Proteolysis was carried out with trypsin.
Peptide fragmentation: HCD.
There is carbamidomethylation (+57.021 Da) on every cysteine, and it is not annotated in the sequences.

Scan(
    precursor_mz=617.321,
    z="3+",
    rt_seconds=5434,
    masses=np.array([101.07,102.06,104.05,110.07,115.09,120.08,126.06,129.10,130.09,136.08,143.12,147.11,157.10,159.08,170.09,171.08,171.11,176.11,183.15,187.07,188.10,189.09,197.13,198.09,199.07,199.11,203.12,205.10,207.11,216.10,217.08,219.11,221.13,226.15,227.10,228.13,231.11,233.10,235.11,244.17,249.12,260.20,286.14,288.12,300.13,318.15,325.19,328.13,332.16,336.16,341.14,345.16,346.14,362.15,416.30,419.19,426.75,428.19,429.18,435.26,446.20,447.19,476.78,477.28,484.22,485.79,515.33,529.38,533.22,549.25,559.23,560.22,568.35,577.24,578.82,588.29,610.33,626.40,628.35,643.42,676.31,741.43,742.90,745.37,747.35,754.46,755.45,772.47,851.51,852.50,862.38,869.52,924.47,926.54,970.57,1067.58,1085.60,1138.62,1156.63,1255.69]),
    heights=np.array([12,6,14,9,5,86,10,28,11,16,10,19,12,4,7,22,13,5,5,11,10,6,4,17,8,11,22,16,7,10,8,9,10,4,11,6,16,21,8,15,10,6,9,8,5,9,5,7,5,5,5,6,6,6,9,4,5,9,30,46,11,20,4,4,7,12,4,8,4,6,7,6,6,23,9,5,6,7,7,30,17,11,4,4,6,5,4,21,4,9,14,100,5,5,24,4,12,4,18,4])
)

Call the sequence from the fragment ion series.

The precursor's neutral mass is 1848.941 Da, given m/z 617.321 and charge 3+.

y ions: C-terminus first, starting mass water plus a proton (19.018):
y1 147.11: +128.09 = K
y2 260.20: +113.09 = L/I
y3 416.30: +156.10 = R
y4 529.38: +113.08 = L/I
y5 643.42: +114.04 = N
y6 772.47: +129.05 = E
y7 869.52: +97.05 = P
y8 970.57: +101.05 = T
y9 1085.60: +115.03 = D
y10 1156.63: +71.03 = A
y11 1255.69: +99.06 = V
Difference between MH+ and the last y ion: 594.26 = an open gap

What the steps support is [gap 594.26]VADTPENLRLK; they leave the rest open. Mass does not tell L from I, so L stands for either.

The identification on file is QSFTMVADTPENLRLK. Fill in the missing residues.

QSFTM accounts for the 594.26 gap (calc. 594.247).
The whole peptide comes to 1848.940 Da, against 1848.941 measured.

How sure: confident, 99%
Peak identities:
869.52,y7+
120.08,F immonium
435.26,y7++
643.42,y5+
129.10,y1-H2O+
970.57,y8+
577.24,b5-H2O+
772.47,y6+
233.10,internal TM
447.19,b4-NH3+
147.11,y1+
1156.63,y10+
198.09,b2-H2O+
676.31,b6-H2O+
231.11,internal FT-H2O
205.10,internal TM-CO
862.38,b8-H2O+
104.05,M immonium
171.11,internal VA
101.07,a1+
485.79,y8++
1085.60,y9+
446.20,b4-H2O+
227.10,internal PE
130.09,y1-NH3+
199.11,internal TP
187.07,internal AD
216.10,b2+
188.10,a2+
249.12,internal FT
221.13,internal FT-CO
143.12,internal VA-CO
286.14,internal VAD
578.82,y10++
416.30,y3+
318.15,internal SFT-H2O
852.50,y7-NH3+
235.11,internal SF
529.38,y4+
199.07,b2-NH3+
217.08,internal DT
288.12,internal ADT
626.40,y5-NH3+
207.11,internal SF-CO
628.35,y11++
345.16,b3-H2O+
102.06,E immonium
228.13,internal NL
747.35,b7-H2O+
189.09,internal DT-CO
346.14,b3-NH3+
260.20,y2+
610.33,internal PENLR
336.16,internal SFT
341.14,internal PEN
754.46,y6-H2O+
332.16,internal TMV
426.75,y7-NH3++
159.08,internal AD-CO
755.45,y6-NH3+
1067.58,y9-H2O+
1255.69,y11+
1138.62,y10-H2O+
851.51,y7-H2O+
477.28,y8-H2O++ isotope
476.78,y8-H2O++